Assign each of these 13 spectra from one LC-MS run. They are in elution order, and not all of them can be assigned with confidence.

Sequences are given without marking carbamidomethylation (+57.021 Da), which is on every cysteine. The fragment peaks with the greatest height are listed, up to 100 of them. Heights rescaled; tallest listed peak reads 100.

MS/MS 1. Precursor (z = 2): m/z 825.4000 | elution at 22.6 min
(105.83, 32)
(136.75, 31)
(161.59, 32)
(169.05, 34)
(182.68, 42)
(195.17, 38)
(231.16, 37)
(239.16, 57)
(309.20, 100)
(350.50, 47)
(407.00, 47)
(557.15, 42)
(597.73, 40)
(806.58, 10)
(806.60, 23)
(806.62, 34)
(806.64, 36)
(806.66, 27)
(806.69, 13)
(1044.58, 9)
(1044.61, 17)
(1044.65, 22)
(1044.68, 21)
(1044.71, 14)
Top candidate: unassigned

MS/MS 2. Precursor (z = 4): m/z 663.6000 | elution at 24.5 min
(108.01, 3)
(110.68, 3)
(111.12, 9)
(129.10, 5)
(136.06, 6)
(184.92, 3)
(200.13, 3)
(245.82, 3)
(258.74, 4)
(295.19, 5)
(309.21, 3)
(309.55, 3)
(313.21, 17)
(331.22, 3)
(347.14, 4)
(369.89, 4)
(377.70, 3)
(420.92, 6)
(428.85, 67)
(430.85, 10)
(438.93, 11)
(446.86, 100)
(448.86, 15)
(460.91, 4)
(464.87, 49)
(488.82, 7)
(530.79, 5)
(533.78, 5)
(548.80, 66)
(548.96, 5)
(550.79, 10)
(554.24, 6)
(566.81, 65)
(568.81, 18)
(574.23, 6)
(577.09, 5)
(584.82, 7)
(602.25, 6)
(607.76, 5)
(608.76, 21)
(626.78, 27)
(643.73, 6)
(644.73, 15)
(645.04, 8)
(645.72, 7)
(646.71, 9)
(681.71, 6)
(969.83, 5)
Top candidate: no reliable match

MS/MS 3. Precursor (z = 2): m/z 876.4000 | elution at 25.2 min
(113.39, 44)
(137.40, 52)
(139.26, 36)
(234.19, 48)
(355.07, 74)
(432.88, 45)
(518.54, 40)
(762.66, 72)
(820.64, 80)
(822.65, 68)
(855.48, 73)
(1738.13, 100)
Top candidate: none found

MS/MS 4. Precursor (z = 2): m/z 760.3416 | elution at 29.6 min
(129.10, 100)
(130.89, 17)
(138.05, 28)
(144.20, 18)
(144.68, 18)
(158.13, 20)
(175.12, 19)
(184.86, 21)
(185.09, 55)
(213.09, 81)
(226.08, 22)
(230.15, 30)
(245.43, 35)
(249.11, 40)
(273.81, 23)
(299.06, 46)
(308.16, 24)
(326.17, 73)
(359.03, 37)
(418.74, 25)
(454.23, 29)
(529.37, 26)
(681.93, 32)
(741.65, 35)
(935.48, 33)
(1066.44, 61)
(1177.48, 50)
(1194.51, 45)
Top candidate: unassigned

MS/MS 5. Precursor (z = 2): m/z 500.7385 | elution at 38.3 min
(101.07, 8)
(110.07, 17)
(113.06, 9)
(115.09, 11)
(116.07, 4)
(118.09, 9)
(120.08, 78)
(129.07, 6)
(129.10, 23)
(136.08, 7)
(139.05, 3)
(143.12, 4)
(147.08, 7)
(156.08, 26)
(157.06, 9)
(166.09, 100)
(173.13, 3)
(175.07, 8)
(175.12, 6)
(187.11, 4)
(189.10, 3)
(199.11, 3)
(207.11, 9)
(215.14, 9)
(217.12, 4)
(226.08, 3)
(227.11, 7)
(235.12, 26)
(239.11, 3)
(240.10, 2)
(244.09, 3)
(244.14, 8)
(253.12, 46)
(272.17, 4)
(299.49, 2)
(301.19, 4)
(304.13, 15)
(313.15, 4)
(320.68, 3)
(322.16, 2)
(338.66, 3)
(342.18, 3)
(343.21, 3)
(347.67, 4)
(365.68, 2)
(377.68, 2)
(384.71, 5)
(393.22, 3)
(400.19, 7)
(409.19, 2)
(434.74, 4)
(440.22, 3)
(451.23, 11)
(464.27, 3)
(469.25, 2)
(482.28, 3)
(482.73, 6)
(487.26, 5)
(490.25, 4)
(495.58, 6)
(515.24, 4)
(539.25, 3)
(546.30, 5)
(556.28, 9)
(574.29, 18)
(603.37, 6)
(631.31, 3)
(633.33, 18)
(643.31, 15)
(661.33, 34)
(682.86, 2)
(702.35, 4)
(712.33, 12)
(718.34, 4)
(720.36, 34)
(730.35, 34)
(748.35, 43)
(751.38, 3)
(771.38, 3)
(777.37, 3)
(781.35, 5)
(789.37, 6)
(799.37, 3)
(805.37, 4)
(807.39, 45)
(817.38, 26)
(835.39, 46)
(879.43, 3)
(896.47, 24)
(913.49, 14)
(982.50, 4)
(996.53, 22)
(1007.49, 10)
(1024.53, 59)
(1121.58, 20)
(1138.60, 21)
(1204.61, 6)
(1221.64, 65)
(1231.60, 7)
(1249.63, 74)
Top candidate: not identified

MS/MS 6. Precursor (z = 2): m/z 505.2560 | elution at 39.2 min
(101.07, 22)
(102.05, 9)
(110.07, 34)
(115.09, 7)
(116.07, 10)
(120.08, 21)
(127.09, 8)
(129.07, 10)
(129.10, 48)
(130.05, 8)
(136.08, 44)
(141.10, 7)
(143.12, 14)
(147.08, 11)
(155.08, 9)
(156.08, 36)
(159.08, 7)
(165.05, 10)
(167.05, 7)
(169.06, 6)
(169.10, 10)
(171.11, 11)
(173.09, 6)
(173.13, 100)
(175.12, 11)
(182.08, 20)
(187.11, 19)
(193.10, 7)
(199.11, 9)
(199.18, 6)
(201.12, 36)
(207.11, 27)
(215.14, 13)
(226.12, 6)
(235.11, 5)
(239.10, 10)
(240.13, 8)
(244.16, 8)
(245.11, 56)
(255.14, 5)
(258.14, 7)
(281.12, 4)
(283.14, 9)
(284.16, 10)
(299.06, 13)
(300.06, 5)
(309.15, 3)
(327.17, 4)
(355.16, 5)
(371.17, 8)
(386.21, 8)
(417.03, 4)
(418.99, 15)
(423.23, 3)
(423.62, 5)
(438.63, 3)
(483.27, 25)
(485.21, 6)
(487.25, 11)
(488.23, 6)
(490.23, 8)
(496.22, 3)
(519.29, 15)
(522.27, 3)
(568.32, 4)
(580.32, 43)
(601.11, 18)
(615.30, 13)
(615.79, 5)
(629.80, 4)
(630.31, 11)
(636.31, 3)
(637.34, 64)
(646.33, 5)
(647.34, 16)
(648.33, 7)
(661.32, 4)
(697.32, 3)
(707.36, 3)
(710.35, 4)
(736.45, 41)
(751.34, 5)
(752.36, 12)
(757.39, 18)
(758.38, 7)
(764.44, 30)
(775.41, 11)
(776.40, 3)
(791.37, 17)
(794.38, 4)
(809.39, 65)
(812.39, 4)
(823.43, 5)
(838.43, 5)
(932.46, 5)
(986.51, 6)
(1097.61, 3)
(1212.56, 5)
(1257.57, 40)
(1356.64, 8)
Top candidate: SLGDGPPGGRP
Reliability: very strong
Fragment matches: [(116.07, "y1+"), (173.13, "a2+"), (201.12, "b2+"), (240.13, "b3-H2O+"), (255.14, "y2-NH3+"), (258.14, "b3+"), (309.15, "int(GPPG)"), (355.16, "b4-H2O+"), (386.21, "y4+"), (483.27, "y5+"), (580.32, "y6+"), (637.34, "y7+"), (752.36, "y8+"), (791.37, "y9-H2O+"), (809.39, "y9+")]

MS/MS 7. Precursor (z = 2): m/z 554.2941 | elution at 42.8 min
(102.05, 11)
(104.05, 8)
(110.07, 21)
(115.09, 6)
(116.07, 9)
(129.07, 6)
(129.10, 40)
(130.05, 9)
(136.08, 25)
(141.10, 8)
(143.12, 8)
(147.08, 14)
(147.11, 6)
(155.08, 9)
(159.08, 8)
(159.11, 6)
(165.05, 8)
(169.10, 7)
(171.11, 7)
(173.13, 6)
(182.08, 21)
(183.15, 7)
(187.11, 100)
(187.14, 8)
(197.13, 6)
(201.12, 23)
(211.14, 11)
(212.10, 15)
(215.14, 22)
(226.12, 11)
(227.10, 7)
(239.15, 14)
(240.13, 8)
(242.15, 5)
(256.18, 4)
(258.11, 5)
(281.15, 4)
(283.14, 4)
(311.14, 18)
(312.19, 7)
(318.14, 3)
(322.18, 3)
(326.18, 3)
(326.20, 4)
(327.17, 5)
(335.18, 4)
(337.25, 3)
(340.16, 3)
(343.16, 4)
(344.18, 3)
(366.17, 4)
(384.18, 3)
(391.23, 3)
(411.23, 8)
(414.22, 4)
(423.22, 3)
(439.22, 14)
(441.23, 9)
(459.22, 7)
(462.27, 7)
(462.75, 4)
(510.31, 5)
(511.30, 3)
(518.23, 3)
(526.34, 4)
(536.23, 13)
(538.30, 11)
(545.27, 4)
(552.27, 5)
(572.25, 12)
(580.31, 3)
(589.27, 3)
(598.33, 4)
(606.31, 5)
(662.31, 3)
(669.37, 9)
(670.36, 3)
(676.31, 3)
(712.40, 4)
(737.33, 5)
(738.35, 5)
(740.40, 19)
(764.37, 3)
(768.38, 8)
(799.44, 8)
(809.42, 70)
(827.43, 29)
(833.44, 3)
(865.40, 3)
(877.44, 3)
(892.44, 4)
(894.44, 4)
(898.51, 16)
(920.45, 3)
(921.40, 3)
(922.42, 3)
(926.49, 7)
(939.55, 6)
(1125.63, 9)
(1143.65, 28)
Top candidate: VRPASSAASVY
Reliability: strong
Fragment matches: [(136.08, "immonium Y"), (182.08, "y1+"), (239.15, "b2-NH3+"), (256.18, "b2+"), (281.15, "y2+"), (335.18, "b7++"), (343.16, "int(PASS)"), (414.22, "b9++"), (439.22, "y4+"), (511.30, "b5+"), (580.31, "b6-H2O+"), (598.33, "b6+"), (669.37, "b7+"), (740.40, "b8+"), (799.44, "a9+"), (809.42, "b9-H2O+"), (827.43, "b9+"), (898.51, "a10+"), (926.49, "b10+")]

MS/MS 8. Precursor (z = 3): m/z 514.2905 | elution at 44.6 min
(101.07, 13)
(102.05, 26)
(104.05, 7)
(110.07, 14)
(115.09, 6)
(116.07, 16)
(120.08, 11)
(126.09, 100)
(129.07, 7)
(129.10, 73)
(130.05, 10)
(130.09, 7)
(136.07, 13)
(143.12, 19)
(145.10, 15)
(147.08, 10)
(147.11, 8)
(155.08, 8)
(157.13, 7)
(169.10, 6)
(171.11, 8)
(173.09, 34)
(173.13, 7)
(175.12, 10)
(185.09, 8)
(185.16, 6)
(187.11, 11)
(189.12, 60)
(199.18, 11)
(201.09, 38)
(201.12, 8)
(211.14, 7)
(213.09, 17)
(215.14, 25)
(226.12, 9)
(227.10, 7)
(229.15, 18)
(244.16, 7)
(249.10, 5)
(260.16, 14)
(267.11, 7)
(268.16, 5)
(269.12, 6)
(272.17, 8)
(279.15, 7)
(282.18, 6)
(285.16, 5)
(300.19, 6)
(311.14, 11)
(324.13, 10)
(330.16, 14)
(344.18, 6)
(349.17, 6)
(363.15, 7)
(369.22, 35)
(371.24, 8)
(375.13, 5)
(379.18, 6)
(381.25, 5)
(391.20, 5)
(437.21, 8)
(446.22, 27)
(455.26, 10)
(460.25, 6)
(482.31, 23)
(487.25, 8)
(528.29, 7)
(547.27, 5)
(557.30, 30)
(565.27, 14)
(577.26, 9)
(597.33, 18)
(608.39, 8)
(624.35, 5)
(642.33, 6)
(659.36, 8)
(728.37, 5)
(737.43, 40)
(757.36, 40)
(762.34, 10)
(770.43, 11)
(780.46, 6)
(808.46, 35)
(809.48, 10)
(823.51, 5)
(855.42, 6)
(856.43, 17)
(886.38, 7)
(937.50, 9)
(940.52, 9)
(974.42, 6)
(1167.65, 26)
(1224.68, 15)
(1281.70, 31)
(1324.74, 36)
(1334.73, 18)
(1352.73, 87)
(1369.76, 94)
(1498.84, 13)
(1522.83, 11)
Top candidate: no confident match

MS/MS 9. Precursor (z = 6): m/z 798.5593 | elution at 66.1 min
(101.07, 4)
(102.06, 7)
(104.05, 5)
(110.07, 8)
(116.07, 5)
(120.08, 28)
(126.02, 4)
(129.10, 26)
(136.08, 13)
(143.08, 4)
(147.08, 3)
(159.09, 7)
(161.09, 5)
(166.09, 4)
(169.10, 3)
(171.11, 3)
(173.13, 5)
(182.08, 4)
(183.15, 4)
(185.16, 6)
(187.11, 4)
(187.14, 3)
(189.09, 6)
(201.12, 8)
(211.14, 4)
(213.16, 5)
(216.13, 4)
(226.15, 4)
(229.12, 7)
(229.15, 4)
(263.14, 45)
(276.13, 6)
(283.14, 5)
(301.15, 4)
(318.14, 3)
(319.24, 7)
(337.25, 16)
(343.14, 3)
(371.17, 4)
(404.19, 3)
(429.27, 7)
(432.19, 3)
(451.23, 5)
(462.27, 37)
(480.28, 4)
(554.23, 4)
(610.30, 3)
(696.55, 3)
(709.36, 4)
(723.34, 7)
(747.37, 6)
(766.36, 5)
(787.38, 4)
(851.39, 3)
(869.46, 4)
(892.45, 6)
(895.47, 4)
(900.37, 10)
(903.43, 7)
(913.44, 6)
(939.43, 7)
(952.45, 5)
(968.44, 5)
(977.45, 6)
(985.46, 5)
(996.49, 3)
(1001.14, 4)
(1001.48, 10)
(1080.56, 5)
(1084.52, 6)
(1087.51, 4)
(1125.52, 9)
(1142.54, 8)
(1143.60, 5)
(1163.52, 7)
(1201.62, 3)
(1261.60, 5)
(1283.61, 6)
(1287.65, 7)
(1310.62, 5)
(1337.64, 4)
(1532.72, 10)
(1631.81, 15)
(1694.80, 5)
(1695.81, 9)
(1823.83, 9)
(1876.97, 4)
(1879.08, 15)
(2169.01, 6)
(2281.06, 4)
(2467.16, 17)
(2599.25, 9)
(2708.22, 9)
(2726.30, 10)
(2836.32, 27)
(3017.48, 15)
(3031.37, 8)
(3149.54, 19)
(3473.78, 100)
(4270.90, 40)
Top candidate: unknown

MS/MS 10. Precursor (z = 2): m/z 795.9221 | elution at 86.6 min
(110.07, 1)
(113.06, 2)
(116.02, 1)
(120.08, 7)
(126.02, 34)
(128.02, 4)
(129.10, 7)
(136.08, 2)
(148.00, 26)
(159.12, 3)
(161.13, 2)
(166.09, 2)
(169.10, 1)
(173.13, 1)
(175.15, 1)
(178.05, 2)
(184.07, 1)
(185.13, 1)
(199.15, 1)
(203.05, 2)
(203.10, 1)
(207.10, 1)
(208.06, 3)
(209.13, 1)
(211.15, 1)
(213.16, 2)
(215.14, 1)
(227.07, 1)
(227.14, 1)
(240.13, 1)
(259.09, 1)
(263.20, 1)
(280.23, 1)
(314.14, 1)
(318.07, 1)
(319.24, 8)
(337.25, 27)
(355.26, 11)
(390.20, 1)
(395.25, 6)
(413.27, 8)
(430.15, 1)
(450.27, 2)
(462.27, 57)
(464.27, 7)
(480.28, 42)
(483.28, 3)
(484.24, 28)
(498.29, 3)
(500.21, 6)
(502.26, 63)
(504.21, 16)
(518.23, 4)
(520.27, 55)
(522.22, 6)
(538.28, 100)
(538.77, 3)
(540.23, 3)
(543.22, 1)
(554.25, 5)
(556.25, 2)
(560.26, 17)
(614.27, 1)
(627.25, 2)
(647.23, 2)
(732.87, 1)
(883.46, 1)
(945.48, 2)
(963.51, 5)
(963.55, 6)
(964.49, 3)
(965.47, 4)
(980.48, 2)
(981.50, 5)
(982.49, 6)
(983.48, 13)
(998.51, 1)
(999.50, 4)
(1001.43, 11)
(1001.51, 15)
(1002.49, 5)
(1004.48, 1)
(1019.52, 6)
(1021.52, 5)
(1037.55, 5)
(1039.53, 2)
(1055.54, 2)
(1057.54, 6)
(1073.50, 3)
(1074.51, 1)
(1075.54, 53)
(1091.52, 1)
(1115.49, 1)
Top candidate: unidentified

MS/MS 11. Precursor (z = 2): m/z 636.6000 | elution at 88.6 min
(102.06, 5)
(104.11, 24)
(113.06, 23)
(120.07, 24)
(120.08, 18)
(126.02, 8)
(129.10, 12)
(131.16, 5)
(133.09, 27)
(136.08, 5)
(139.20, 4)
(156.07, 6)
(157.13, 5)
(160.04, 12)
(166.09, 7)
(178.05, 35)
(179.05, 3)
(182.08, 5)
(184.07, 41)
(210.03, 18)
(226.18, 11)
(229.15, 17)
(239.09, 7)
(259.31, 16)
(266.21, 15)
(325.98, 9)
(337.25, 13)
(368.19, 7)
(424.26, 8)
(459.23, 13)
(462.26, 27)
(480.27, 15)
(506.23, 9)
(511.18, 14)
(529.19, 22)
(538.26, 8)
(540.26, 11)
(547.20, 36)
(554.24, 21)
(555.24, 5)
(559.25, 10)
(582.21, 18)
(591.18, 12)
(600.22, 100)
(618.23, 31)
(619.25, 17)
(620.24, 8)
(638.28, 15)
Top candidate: unknown

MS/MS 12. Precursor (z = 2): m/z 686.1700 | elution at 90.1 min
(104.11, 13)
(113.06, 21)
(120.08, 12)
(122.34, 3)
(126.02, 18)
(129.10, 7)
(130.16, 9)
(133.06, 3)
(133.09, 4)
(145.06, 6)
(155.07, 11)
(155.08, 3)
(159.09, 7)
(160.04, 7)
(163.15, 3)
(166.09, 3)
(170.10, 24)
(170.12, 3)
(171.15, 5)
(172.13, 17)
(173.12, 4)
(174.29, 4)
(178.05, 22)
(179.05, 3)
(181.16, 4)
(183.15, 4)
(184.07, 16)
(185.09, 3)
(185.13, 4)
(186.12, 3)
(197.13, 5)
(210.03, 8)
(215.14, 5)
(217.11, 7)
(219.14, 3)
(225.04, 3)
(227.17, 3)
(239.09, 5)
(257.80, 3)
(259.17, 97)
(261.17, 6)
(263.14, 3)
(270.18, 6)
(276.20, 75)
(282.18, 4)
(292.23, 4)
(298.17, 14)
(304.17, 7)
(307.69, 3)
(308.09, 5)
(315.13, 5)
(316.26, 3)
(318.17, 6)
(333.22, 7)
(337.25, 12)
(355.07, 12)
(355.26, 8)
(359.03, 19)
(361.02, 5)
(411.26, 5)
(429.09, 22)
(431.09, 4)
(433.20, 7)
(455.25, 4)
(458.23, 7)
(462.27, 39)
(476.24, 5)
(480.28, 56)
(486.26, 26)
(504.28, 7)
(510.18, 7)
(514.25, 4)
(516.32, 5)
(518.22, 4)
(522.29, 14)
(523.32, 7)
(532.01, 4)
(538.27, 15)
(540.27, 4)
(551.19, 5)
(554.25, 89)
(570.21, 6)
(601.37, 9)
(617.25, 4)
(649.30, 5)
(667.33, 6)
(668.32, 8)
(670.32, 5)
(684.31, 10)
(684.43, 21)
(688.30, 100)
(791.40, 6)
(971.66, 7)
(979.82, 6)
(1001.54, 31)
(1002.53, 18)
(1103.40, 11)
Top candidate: unknown

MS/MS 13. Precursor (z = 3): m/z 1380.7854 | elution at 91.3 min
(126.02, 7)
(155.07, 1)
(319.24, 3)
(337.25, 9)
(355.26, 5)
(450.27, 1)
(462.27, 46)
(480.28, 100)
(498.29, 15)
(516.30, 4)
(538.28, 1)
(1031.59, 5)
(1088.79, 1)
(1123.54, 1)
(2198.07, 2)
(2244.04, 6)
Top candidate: unknown

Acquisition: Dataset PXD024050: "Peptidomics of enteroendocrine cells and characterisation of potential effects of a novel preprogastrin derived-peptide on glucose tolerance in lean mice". The material is from Mus musculus. The workflow contained no protease digestion step. Data were collected on Q Exactive.